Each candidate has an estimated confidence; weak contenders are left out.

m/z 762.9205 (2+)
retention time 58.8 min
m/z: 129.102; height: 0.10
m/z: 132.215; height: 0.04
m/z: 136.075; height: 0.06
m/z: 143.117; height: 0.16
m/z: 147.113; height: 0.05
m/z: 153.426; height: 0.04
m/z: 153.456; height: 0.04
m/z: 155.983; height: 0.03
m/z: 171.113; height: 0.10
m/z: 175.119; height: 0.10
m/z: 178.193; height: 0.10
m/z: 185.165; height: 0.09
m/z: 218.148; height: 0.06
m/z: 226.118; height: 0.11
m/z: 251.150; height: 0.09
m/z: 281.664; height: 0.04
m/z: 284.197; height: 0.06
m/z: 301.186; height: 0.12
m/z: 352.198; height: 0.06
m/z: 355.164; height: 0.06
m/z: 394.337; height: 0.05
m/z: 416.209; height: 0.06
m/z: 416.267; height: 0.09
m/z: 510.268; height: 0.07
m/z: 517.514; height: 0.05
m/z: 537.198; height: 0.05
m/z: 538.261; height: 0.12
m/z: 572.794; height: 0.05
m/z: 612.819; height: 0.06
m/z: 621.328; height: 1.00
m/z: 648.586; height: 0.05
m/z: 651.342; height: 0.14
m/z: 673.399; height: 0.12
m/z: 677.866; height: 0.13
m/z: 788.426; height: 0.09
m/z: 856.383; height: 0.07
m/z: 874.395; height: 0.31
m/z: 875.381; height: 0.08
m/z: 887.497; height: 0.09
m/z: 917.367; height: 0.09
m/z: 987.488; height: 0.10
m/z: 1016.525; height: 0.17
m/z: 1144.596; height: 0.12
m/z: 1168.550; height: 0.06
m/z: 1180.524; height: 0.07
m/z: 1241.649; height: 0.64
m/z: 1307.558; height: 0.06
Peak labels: 175.119 y1 +R | 416.267 y3 +IQ | 673.399 y5 +KE | 788.426 y6 +D | 887.497 y7 +V | 1016.525 y8 +E | 1144.596 y9 +Q | 572.794 y9^2 | 1241.649 y10 +P | 621.328 y10^2 | 677.866 y11^2 +L | 171.113 b2 +GI | 284.197 b3 +L | 612.819 y10-NH3^2 | 143.117 a2 | 226.118 int PQ | 355.164 int PQE
Putative peptide: GILPQEVDKEIQR, probability 99%
Modified residues: none
Formula: C66H113N19O22
Mass error: -2.8 ppm
Cleavages seen: 9 of 12
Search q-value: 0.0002
Source protein: ABC-type organic anion transporter ABCA8 (ABCA8, O94911)
Location: 587-599
Precursor neutral mass: 1523.826 Da

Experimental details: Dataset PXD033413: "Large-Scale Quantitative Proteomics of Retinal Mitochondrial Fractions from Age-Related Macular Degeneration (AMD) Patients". Sample origin: Homo sapiens. Recorded for this sample: material: retinal pigment epithelium, organelle-enriched fraction; clinical group: no AMD (Minnesota Grading System stage 1). Protease: trypsin. The data come from Orbitrap Fusion Lumos.